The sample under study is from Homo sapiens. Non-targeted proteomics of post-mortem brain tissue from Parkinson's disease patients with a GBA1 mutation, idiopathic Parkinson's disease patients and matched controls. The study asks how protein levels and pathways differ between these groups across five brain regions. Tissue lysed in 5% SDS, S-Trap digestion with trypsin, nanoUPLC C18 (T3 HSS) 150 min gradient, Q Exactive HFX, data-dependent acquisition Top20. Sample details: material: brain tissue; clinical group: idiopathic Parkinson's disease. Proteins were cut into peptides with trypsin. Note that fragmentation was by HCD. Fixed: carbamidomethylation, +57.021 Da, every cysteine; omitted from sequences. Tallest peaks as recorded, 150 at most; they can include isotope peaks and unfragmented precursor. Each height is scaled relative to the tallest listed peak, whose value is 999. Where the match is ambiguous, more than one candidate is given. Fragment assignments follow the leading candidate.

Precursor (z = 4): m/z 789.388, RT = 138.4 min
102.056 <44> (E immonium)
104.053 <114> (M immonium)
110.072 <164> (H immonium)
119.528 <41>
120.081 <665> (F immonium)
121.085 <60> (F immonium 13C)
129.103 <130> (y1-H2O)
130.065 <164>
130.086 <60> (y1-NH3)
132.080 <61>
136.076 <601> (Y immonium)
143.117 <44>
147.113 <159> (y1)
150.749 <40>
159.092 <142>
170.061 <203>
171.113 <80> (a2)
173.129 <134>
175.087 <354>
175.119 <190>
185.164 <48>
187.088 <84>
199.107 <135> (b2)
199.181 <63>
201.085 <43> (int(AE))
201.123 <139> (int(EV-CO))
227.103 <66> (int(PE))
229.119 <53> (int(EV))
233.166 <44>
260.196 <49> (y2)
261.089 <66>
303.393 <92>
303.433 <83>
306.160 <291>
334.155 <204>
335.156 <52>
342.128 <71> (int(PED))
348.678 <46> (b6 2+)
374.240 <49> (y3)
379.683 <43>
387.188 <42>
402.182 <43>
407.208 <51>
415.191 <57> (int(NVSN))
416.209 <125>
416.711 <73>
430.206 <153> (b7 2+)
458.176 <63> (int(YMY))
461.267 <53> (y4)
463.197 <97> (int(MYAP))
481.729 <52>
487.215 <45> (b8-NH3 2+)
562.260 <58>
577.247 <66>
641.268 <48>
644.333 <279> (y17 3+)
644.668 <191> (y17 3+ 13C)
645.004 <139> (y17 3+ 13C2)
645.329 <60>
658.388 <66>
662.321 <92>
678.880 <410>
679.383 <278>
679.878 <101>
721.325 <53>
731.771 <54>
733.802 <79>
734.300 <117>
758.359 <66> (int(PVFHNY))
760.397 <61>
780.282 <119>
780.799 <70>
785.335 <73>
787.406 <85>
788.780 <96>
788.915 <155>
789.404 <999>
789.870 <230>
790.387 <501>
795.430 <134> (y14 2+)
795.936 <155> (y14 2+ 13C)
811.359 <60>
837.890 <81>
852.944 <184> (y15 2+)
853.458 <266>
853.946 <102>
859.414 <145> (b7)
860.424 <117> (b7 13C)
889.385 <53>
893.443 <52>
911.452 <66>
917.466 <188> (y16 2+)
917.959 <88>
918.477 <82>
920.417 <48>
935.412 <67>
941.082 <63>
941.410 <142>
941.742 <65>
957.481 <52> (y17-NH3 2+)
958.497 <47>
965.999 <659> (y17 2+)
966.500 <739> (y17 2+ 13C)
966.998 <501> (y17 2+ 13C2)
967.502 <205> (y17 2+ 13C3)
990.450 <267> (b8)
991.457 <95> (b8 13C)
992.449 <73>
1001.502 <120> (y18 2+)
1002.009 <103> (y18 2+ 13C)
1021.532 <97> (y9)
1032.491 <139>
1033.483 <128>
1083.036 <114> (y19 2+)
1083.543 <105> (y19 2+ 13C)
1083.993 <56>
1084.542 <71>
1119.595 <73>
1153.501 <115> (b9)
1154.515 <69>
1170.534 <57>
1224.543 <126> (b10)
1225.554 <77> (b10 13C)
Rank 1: TPVFHNYMYAPEDAEVLRPYSNVSNLK - very high
Mods: none
Formula: C143H212N36O43S
Calculated monoisotopic mass: 3153.5230 Da
Share of listed intensity explained: 49%
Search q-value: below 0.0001
Protein: Myotubularin-related protein 5 (SBF1, O95248)
Precursor neutral mass: 3153.523 Da
Order taken from the database: T1-P2, V3-N6, A14-R18, P19-V23